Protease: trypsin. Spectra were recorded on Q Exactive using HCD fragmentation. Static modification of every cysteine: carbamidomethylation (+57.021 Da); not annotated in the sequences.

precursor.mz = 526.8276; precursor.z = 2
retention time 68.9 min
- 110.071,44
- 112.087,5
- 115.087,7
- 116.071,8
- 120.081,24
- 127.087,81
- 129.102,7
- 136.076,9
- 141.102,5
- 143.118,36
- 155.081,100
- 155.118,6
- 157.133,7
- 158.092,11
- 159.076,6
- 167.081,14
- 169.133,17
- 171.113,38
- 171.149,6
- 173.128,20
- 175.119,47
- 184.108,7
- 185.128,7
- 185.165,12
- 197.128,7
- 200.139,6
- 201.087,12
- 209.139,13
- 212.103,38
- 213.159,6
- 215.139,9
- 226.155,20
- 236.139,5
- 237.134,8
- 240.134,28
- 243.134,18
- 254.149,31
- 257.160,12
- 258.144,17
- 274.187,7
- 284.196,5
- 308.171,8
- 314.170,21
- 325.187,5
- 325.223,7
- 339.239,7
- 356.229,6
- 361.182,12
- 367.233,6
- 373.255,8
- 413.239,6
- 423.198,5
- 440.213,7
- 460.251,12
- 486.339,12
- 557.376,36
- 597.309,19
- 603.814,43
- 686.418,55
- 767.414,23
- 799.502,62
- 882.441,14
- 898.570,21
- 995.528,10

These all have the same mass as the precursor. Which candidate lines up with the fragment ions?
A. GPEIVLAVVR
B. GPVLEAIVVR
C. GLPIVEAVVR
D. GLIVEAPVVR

Answer: B
b and y ions with a match: 6 for A, 11 for B, 4 for C and 5 for D.

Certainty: 0.99
Assignments:
175.119 → y1
274.187 → y2
373.255 → y3
486.339 → y4
557.376 → y5
686.418 → y6
799.502 → y7
898.570 → y8
155.081 → b2
254.149 → b3
367.233 → b4
158.092 → y1-NH3
257.160 → y2-NH3
356.229 → y3-NH3
236.139 → b3-H2O
127.087 → a2
226.155 → a3
339.239 → a4
157.133 → int. AI-CO
169.133 → int. PV-CO
185.128 → int. AI
185.165 → int. VL-CO
197.128 → int. PV
201.087 → int. EA
213.159 → int. VL
215.139 → int. LE-CO
243.134 → int. LE
284.196 → int. AIV
314.170 → int. LEA
413.239 → int. VLEA
112.087 → immonium R-NH3
Further peaks fit a co-eluting peptide: VASIPNLDGIHVGER [z=3] - b2 171.113, b3 258.144, y3 361.182, y4 460.251, y5 597.309, y7 767.414, y8 882.441, y9 995.528